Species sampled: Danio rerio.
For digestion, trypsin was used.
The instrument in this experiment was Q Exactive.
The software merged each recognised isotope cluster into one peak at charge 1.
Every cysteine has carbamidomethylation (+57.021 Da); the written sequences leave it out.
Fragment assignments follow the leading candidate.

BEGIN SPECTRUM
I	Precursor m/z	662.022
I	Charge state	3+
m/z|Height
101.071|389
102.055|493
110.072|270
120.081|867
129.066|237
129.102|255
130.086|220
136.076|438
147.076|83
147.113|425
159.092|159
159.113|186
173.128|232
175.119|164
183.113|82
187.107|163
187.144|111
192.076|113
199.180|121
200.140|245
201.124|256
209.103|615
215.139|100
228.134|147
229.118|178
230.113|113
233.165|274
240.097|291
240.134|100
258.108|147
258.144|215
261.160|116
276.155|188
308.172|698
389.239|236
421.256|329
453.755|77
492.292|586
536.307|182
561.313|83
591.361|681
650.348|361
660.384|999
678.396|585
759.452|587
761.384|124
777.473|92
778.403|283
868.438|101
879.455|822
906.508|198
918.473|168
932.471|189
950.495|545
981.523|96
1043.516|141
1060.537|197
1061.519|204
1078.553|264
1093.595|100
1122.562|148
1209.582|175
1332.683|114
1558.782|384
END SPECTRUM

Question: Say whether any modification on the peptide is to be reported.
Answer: None.

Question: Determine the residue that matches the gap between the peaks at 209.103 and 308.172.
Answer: Spacing 99.069 -> valine (V), residue mass 99.068.

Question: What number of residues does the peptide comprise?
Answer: The peptide has 18 residues.

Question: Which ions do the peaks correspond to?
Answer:
- 147.113: y1
- 276.155: y2
- 389.239: y3
- 536.307: y4
- 650.348: y5
- 778.403: y6
- 879.455: y7
- 950.495: y8
- 1078.553: y9
- 209.103: b2
- 308.172: b3
- 421.256: b4
- 492.292: b5
- 591.361: b6
- 678.396: b7
- 906.508: b9
- 453.755: b9^2
- 129.102: y1-18
- 130.086: y1-17
- 258.144: y2-18
- 761.384: y6-17
- 1060.537: y9-18
- 1061.519: y9-17
- 660.384: b7-18
- 759.452: b8-18
- 159.113: int VS-28
- 187.107: int VS
- 201.124: int VE-28
- 229.118: int VE
- 230.113: int TQ
- 233.165: int FL-28
- 240.097: int EQ-18
- 258.108: int EQ
- 261.160: int FL
- 101.071: imm(Q)
- 102.055: imm(E)
- 110.072: imm(H)
- 120.081: imm(F)

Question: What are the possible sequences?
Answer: AHVLAVSVEQATQNFLEK (99%)

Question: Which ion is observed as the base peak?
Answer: The ion b7-18 gives the peak at m/z 660.384; it corresponds to the first 7 residues (AHVLAVS), charge 1+ after loss of water.

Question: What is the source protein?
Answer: Catenin alpha-2 (Ctnna2, B7ZC77), residues 57 to 74.

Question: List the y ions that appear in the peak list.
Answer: y1, y2, y3, y4, y5, y6, y7, y8 and y9.

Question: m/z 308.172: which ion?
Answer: Peak m/z 308.172 -> b3: the first 3 residues (AHV), charge 1+.